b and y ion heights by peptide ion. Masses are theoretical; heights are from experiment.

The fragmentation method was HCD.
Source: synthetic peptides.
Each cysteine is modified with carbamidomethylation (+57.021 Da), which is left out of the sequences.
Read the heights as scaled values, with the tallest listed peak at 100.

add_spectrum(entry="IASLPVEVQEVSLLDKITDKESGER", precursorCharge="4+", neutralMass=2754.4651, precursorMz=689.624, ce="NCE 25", ions=[(185.13, 14.0, "b2+"), (272.16, 8.4, "b3+"), (682.70, 1.7, "y18+++"), (791.08, 100.0, "y21+++"), (795.92, 5.6, "y14++"), (828.78, 7.4, "y22+++"), (845.45, 3.1, "y15++"), (857.79, 14.9, "y23+++"), (881.47, 5.9, "y24+++"), (909.98, 5.5, "y16++"), (974.01, 5.2, "y17++"), (1023.54, 2.5, "y18++"), (1088.06, 9.9, "y19++"), (1186.12, 5.9, "y21++")])

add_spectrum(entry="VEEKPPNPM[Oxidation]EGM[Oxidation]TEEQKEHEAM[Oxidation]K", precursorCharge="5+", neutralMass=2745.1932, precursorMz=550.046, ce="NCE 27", ions=[(147.11, 4.0, "y1+"), (229.12, 36.7, "b2+"), (358.16, 3.6, "b3+"), (365.19, 2.9, "y3+"), (397.71, 7.1, "b7++"), (459.21, 6.4, "y11+++"), (486.26, 2.4, "b4+"), (494.23, 4.2, "y4+"), (508.22, 2.4, "y12+++"), (508.75, 3.7, "y8++"), (519.75, 4.5, "b9++"), (527.23, 6.5, "y13+++"), (570.24, 3.3, "y14+++"), (573.27, 16.1, "y9++"), (612.78, 9.2, "b11++"), (631.29, 10.9, "y5+"), (637.79, 17.7, "y10++"), (651.61, 100.0, "y16+++"), (688.31, 19.8, "y11++"), (754.32, 23.5, "y19+++"), (761.83, 4.8, "y12++"), (790.34, 11.1, "y13++"), (794.40, 16.4, "b7+"), (797.02, 6.3, "y20+++"), (854.86, 11.5, "y14++"), (976.91, 4.8, "y16++")])

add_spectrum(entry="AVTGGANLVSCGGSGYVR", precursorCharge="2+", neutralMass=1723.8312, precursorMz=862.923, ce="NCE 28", ions=[(171.11, 13.5, "b2+"), (175.12, 11.9, "y1+"), (272.16, 2.9, "b3+"), (274.19, 4.4, "y2+"), (386.20, 4.5, "b5+"), (457.24, 7.3, "b6+"), (494.27, 5.9, "y4+"), (571.28, 6.4, "b7+"), (581.30, 5.3, "y5+"), (638.33, 6.7, "y6+"), (684.37, 16.5, "b8+"), (695.35, 19.8, "y7+"), (777.87, 7.5, "y16++"), (783.44, 5.5, "b9+"), (855.38, 23.5, "y8+"), (942.41, 100.0, "y9+"), (1041.48, 61.9, "y10+"), (1154.56, 17.1, "y11+"), (1268.61, 19.1, "y12+"), (1339.64, 4.5, "y13+"), (1396.66, 4.8, "y14+"), (1453.69, 8.7, "y15+"), (1554.73, 9.4, "y16+")])

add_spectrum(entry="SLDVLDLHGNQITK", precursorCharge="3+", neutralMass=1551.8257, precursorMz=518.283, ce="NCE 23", ions=[(147.11, 0.5, "y1+"), (201.12, 16.4, "b2+"), (248.16, 0.9, "y2+"), (316.15, 5.4, "b3+"), (361.24, 0.2, "y3+"), (399.22, 0.7, "y7++"), (415.22, 1.2, "b4+"), (447.24, 0.1, "b8++"), (455.76, 3.7, "y8++"), (513.27, 2.9, "y9++"), (528.30, 0.4, "b5+"), (569.81, 11.7, "y10++"), (596.80, 0.1, "b11++"), (603.35, 0.1, "y5+"), (619.35, 11.6, "y11++"), (643.33, 0.3, "b6+"), (660.37, 1.8, "y6+"), (676.86, 100.0, "y12++"), (733.40, 1.6, "y13++"), (797.43, 1.2, "y7+"), (910.51, 0.3, "y8+"), (1025.54, 0.4, "y9+"), (1138.62, 0.2, "y10+")])

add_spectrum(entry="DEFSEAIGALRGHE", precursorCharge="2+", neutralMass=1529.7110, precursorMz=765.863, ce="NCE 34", ions=[(148.06, 4.3, "y1+"), (245.08, 86.8, "b2+"), (285.12, 6.5, "y2+"), (342.14, 8.7, "y3+"), (370.20, 1.3, "y7++"), (392.15, 29.9, "b3+"), (426.74, 3.1, "y8++"), (462.26, 4.3, "y9++"), (479.18, 11.2, "b4+"), (498.24, 10.0, "y4+"), (526.78, 4.1, "y10++"), (570.29, 11.5, "y11++"), (608.22, 6.0, "b5+"), (611.33, 12.5, "y5+"), (643.83, 11.9, "y12++"), (679.26, 13.1, "b6+"), (682.36, 13.2, "y6+"), (692.34, 3.2, "b13++"), (708.35, 2.1, "y13++"), (739.38, 100.0, "y7+"), (792.34, 1.6, "b7+"), (849.36, 0.6, "b8+"), (852.47, 40.0, "y8+"), (920.40, 0.6, "b9+"), (923.51, 35.1, "y9+"), (1052.55, 13.9, "y10+"), (1139.58, 17.9, "y11+"), (1189.58, 1.7, "b11+"), (1246.61, 0.9, "b12+"), (1286.65, 1.4, "y12+")])

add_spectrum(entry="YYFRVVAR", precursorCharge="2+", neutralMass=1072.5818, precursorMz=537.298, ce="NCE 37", ions=[(175.12, 100.0, "y1+"), (246.16, 11.8, "y2+"), (300.70, 5.5, "y5++"), (315.66, 2.8, "b4++"), (327.13, 30.3, "b2+"), (345.22, 18.6, "y3+"), (365.19, 2.6, "b5++"), (374.23, 16.8, "y6++"), (414.72, 0.5, "b6++"), (444.29, 45.9, "y4+"), (455.77, 15.2, "y7++"), (474.20, 2.2, "b3+"), (600.39, 1.4, "y5+"), (630.30, 19.0, "b4+"), (729.37, 11.2, "b5+"), (747.46, 3.4, "y6+"), (828.44, 16.4, "b6+"), (899.48, 17.9, "b7+"), (910.53, 0.9, "y7+")])

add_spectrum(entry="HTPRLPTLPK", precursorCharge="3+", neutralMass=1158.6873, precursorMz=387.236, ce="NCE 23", ions=[(147.11, 28.0, "y1+"), (239.11, 31.8, "b2+"), (244.17, 45.0, "y2+"), (246.64, 2.8, "b4++"), (278.18, 1.9, "y5++"), (303.18, 1.8, "b5++"), (402.23, 24.7, "b7++"), (458.77, 100.0, "b8++"), (461.30, 54.6, "y8++"), (507.30, 23.8, "b9++"), (511.82, 40.2, "y9++"), (555.35, 6.6, "y5+"), (668.43, 2.1, "y6+"), (803.45, 6.9, "b7+"), (916.54, 9.0, "b8+")])

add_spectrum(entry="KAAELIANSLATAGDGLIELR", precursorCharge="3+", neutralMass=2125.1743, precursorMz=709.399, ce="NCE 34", ions=[(175.12, 17.7, "y1+"), (200.14, 2.2, "b2+"), (271.18, 6.0, "b3+"), (288.20, 31.9, "y2+"), (349.22, 2.5, "b7++"), (400.22, 6.9, "b4+"), (406.24, 3.6, "b8++"), (417.25, 18.6, "y3+"), (449.75, 26.5, "b9++"), (506.30, 4.0, "b10++"), (513.30, 15.9, "b5+"), (530.33, 24.3, "y4+"), (592.34, 3.5, "b12++"), (626.39, 30.2, "b6+"), (643.41, 6.9, "y5+"), (656.37, 1.5, "b14++"), (697.42, 17.9, "b7+"), (700.44, 56.9, "y6+"), (811.47, 14.3, "b8+"), (815.46, 20.4, "y7+"), (855.48, 3.6, "b18++"), (872.48, 100.0, "y8+"), (898.50, 40.3, "b9+"), (943.52, 38.1, "y9+"), (1011.58, 11.0, "b10+"), (1044.57, 37.5, "y10+"), (1082.62, 8.3, "b11+"), (1115.61, 25.7, "y11+")])

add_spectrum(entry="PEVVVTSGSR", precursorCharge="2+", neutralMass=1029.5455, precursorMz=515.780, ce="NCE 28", ions=[(175.12, 11.7, "y1+"), (227.10, 100.0, "b2+"), (326.17, 60.2, "b3+"), (406.20, 10.2, "y4+"), (425.24, 35.5, "b4+"), (507.25, 68.5, "y5+"), (524.31, 13.1, "b5+"), (606.32, 65.2, "y6+"), (705.39, 64.2, "y7+"), (804.46, 70.3, "y8+"), (933.50, 20.2, "y9+")])

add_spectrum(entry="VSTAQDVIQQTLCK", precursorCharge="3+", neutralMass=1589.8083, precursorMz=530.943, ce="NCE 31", ions=[(147.11, 55.6, "y1+"), (187.11, 52.2, "b2+"), (307.14, 76.0, "y2+"), (359.19, 20.8, "b4+"), (420.23, 18.9, "y3+"), (487.25, 15.5, "b5+"), (521.28, 27.1, "y4+"), (602.28, 100.0, "b6+"), (649.33, 25.9, "y5+"), (701.35, 50.0, "b7+"), (777.39, 50.6, "y6+"), (814.43, 6.7, "b8+"), (890.48, 15.1, "y7+"), (1104.57, 7.0, "y9+")])

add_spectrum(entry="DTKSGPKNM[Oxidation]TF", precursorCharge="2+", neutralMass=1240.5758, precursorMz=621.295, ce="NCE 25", ions=[(166.09, 4.9, "y1+"), (217.08, 6.3, "b2+"), (267.13, 15.1, "y2+"), (345.18, 12.1, "b3+"), (414.71, 0.7, "b8++"), (432.21, 15.9, "b4+"), (488.23, 14.8, "b9++"), (489.23, 11.3, "b5+"), (513.26, 37.6, "y9++"), (528.21, 5.4, "y4+"), (538.76, 54.4, "b10++"), (563.78, 100.0, "y10++"), (586.28, 1.0, "b6+"), (656.31, 1.8, "y5+"), (714.38, 8.9, "b7+"), (753.36, 13.6, "y6+"), (810.38, 21.9, "y7+"), (828.42, 2.5, "b8+"), (897.41, 41.8, "y8+"), (975.46, 7.5, "b9+"), (1025.51, 4.0, "y9+"), (1076.50, 1.6, "b10+")])

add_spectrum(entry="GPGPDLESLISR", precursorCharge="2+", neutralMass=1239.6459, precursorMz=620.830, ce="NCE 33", ions=[(155.08, 47.6, "b2+"), (175.12, 13.5, "y1+"), (212.10, 24.7, "b3+"), (262.15, 27.2, "y2+"), (309.16, 5.3, "b4+"), (375.24, 16.3, "y3+"), (424.18, 16.5, "b5+"), (488.32, 14.0, "y4+"), (515.28, 75.4, "y9++"), (537.27, 5.5, "b6+"), (543.79, 18.9, "y10++"), (575.35, 75.1, "y5+"), (592.32, 58.8, "y11++"), (666.31, 4.4, "b7+"), (704.39, 85.6, "y6+"), (753.34, 1.1, "b8+"), (817.48, 59.0, "y7+"), (866.43, 2.2, "b9+"), (932.50, 32.2, "y8+"), (979.51, 2.2, "b10+"), (1029.56, 35.4, "y9+"), (1086.58, 100.0, "y10+")])

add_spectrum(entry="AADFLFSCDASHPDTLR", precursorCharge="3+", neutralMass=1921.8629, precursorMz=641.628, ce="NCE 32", ions=[(143.08, 29.1, "b2+"), (175.12, 13.5, "y1+"), (258.11, 73.9, "b3+"), (288.20, 2.4, "y2+"), (369.70, 5.5, "y6++"), (389.25, 24.6, "y3+"), (405.18, 17.0, "b4+"), (413.21, 2.3, "y7++"), (448.73, 7.2, "y8++"), (504.28, 3.4, "y4+"), (506.25, 5.4, "y9++"), (518.26, 7.6, "b5+"), (586.26, 28.8, "y10++"), (601.33, 94.6, "y5+"), (629.78, 70.8, "y11++"), (665.33, 1.1, "b6+"), (703.31, 100.0, "y12++"), (738.39, 25.1, "y6+"), (759.85, 30.8, "y13++"), (825.42, 23.8, "y7+"), (833.39, 7.8, "y14++"), (890.90, 7.6, "y15++"), (896.46, 17.2, "y8+"), (926.42, 1.1, "y16++"), (1011.49, 16.8, "y9+"), (1171.52, 10.1, "y10+"), (1258.55, 14.6, "y11+"), (1405.62, 5.0, "y12+")])

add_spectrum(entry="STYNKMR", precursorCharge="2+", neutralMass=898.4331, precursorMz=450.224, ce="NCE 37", ions=[(175.12, 65.1, "y1+"), (189.09, 18.0, "b2+"), (274.65, 5.1, "y4++"), (306.16, 25.7, "y2+"), (352.15, 1.0, "b3+"), (356.18, 13.2, "y5++"), (406.71, 8.0, "y6++"), (434.25, 35.8, "y3+"), (548.30, 100.0, "y4+"), (711.36, 93.2, "y5+"), (812.41, 7.2, "y6+")])